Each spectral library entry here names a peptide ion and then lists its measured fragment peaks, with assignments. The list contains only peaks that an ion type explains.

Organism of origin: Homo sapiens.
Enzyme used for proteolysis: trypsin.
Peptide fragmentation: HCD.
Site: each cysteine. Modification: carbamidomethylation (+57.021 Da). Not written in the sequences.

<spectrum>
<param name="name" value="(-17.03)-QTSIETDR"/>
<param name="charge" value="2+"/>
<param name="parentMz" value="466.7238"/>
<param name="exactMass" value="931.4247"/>
<mz_array>158.094 173.130 175.120 185.094 195.078 201.125 213.088 243.136 273.121 282.110 290.148 300.122 317.167 385.211 391.196 395.195 413.207 502.230 520.240 633.325 720.357</mz_array>
<intensity_array>2 18 15 3 4 4 3 2 2 2 6 2 2 12 37 4 2 19 100 10 6</intensity_array>
<annotation>"y(1)-NH3+" "int SI-CO" "y(1)+" "a(2)+" "b(2)-H2O+" "int SI" "b(2)+" "int IE" "y(2)-NH3+" "b(3)-H2O+" "y(2)+" "b(3)+" "y(5)++" "a(4)+" "y(3)+" "b(4)-H2O+" "b(4)+" "y(4)-H2O+" "y(4)+" "y(5)+" "y(6)+"</annotation>
</spectrum>
Est. probability: 0.99

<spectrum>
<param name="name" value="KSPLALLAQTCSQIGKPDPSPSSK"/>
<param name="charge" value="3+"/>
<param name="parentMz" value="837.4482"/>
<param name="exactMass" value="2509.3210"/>
<mz_array>129.102 147.113 183.150 186.124 198.124 211.144 216.134 234.145 282.181 298.177 369.213 395.266 418.229 497.308 508.347 602.314 610.394 723.477 765.740 794.512 794.747 794.887 795.395 814.394 831.447 858.915 894.434 942.489 950.974 955.016 999.510 1007.521 1043.036 1112.604 1148.107 1191.619</mz_array>
<intensity_array>75 6 12 9 9 10 19 6 16 6 10 13 21 9 6 100 11 14 32 8 7 8 10 39 14 8 31 7 23 35 28 19 20 9 28 15</intensity_array>
<annotation>"y(1)-H2O+" "y(1)+" "int PL-CO" "int GK" "b(2)-H2O+" "int PL" "b(2)+" "y(2)+" "int PLA" "int SPL" "int SPLA" "int PLAL" "y(4)+" "b(5)+" "int PLALL" "y(6)+" "b(6)+" "b(7)+" "y(22)+++" "b(8)+" "y(23)+++" "y(15)++" "y(15)++ isotope" "y(8)+" "precursor-H2O+++" "y(16)++" "y(17)++" "y(9)+" "y(18)++" "b(18)++" "y(10)+" "y(19)++" "y(20)++" "y(11)+" "y(22)++" "y(23)++"</annotation>
</spectrum>
Est. probability: 0.99

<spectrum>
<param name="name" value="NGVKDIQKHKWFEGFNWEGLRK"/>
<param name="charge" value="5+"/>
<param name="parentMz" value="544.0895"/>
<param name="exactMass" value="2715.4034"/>
<mz_array>120.082 129.103 159.092 172.072 237.164 271.141 394.726 451.748 473.322 497.236 514.263 540.687 540.887 553.794 584.356 602.365 605.653 611.981 618.315 643.667 691.849 773.406 788.445 902.489 907.974 964.995</mz_array>
<intensity_array>24 29 73 10 8 8 7 7 100 6 13 8 8 15 10 45 12 6 8 20 9 8 15 7 12 9</intensity_array>
<annotation>"imm(F)" "y(1)-H2O+" "imm(W)" "b(2)+" "y(4)++" "b(3)+" "y(6)++" "y(7)++" "y(4)+" "b(5)-NH3+" "b(5)+" "precursor-NH3^5" "precursor-NH3^5 isotope" "y(9)++" "y(5)-H2O+" "y(5)+" "b(15)+++" "y(14)+++" "y(10)++" "b(16)+++" "y(11)++" "y(18)+++" "y(6)+" "y(7)+" "b(15)++" "b(16)++"</annotation>
</spectrum>
Est. probability: 0.99

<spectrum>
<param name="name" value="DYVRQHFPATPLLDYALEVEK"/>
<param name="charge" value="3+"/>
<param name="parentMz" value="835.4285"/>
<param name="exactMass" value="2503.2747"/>
<mz_array>120.081 129.101 147.113 169.096 211.143 270.144 276.155 375.223 400.197 473.731 557.774 599.295 608.299 645.356 673.357 713.373 799.389 827.418 827.922 829.768 851.452 918.464 944.475 946.449 966.474 1065.532 1079.551 1198.576 1215.579 1289.701 1390.747 1558.836</mz_array>
<intensity_array>47 18 32 18 18 22 18 17 46 58 53 61 44 46 15 19 64 17 23 15 18 24 19 100 47 21 33 16 34 93 22 21</intensity_array>
<annotation>"imm(F)" "y(1)-H2O+" "y(1)+" "int PA" "int PL" "int PAT" "y(2)+" "y(3)+" "b(6)++" "b(7)++" "b(9)++" "b(10)-H2O++" "b(10)++" "y(11)++" "int PLLDYA" "b(12)++" "b(6)+" "b(14)++" "b(14)++ isotope" "precursor-NH3+++" "y(7)+" "a(7)+" "b(16)++" "b(7)+" "y(8)+" "b(18)++" "y(9)+" "b(10)-NH3+" "b(10)+" "y(11)+" "y(12)+" "y(14)+"</annotation>
</spectrum>
Est. probability: 0.99